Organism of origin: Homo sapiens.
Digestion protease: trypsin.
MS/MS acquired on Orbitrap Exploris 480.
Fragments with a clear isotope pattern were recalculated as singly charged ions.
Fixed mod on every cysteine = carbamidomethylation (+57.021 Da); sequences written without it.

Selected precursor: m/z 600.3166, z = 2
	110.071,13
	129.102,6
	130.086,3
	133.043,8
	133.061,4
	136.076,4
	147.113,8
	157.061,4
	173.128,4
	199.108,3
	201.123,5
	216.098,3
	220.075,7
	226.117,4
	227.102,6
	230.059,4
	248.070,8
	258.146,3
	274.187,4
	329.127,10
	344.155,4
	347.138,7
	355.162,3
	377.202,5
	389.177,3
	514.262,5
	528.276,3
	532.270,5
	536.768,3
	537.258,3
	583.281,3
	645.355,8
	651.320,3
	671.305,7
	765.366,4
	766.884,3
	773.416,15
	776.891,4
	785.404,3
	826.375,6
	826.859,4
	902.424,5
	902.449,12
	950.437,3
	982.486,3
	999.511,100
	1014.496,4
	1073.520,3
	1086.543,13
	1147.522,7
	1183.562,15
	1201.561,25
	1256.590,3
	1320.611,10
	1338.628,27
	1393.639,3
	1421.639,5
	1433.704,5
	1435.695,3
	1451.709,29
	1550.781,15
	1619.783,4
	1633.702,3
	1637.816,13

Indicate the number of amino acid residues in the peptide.
The peptide is 10 residues long.

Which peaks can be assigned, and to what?
274.19 -> y2, 532.27 -> y4, 645.36 -> y5, 773.42 -> y6, 902.45 -> y7, 999.51 -> y8, 1086.54 -> y9, 201.12 -> b2, 514.26 -> y4-H2O, 982.49 -> y8-NH3, 173.13 -> a2, 355.16 -> internal PEQ

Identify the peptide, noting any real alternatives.
LSPEQLEEVR 99%

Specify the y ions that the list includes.
y2, y4, y5, y6, y7, y8 and y9.

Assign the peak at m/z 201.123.
Assignment for m/z 201.123: b2, i.e. the first 2 residues (LS), charge 1+.

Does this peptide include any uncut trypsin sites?
The peptide contains none.

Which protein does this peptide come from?
Phosphorylase b kinase gamma catalytic chain, liver/testis isoform (PHKG2, P15735), residues 62 to 71.